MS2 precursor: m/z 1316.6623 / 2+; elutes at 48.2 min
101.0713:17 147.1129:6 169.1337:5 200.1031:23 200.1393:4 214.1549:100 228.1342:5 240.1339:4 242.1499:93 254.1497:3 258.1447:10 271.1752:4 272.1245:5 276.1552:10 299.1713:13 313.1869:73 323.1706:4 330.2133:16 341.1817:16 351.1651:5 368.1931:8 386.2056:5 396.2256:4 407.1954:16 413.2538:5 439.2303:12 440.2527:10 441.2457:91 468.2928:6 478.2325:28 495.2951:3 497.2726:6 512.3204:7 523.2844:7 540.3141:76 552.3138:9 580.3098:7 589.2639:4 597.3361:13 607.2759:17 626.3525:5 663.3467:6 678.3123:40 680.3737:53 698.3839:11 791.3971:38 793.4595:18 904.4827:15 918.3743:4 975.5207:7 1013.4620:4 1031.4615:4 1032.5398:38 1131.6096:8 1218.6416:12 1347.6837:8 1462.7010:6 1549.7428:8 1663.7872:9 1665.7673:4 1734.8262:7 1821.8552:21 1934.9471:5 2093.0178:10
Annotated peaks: 147.1129 (y1), 276.1552 (y2), 407.1954 (y3), 478.2325 (y4), 607.2759 (y5), 678.3123 (y6), 791.3971 (y7), 904.4827 (y8), 975.5207 (y9), 1032.5398 (y10), 1131.6096 (y11), 1218.6416 (y12), 1347.6837 (y13), 1462.7010 (y14), 1549.7428 (y15), 1663.7872 (y16), 1734.8262 (y17), 1821.8552 (y18), 1934.9471 (y19), 2093.0178 (y21), 242.1499 (b2), 313.1869 (b3), 441.2457 (b4), 540.3141 (b5), 597.3361 (b6), 698.3839 (b7), 258.1447 (y2-18), 589.2639 (y5-18), 523.2844 (b5-17), 580.3098 (b6-17), 680.3737 (b7-18), 793.4595 (b8-18), 101.0713 (a1), 214.1549 (a2), 413.2538 (a4), 512.3204 (a5), 200.1031 (internal AQ), 200.1393 (internal QV-28), 228.1342 (internal QV), 272.1245 (internal AEA), 299.1713 (internal AQV), 386.2056 (internal QVGT)
Ranking: {"[+57.0215]-AIAQVGTISANSDESVGAIIAEAMEK": "75%"}

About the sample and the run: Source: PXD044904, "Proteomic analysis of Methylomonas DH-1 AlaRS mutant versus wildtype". Organism: Methylomonas sp. Experimental condition: strain: DH-1; material: cells; medium: nitrate mineral salts medium with 20% methane. Protein cleavage by trypsin. Measured on Q Exactive Plus (HCD).